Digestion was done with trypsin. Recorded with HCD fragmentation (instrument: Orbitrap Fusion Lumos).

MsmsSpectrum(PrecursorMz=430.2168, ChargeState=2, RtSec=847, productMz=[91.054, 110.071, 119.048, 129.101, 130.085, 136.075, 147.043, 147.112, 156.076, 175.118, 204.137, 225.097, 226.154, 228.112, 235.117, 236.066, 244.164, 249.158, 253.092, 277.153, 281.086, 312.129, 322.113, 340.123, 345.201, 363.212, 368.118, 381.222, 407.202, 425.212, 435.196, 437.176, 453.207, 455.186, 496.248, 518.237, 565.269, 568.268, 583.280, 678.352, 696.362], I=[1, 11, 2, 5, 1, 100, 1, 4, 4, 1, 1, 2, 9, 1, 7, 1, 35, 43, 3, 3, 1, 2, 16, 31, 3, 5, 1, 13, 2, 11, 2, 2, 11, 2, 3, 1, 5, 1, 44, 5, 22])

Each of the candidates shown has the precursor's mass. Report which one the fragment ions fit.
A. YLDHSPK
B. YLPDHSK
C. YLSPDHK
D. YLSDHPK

D
The b and y ion matches total 5 for A, 4 for B, 5 for C and 7 for D.

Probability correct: 99%
Assigned peaks: [(110.071, "Imm-H"), (129.101, "y1-H2O"), (130.085, "y1-NH3"), (136.075, "Imm-Y"), (147.112, "y1"), (225.097, "DH-CO internal"), (226.154, "y2-H2O"), (235.117, "HP internal"), (244.164, "y2"), (249.158, "a2"), (253.092, "DH internal"), (277.153, "b2"), (322.113, "SDH-H2O internal"), (340.123, "SDH internal"), (363.212, "y3-H2O"), (381.222, "y3"), (437.176, "SDHP internal"), (453.207, "LSDH internal"), (496.248, "y4"), (565.269, "y5-H2O"), (583.280, "y5"), (678.352, "y6-H2O"), (696.362, "y6")]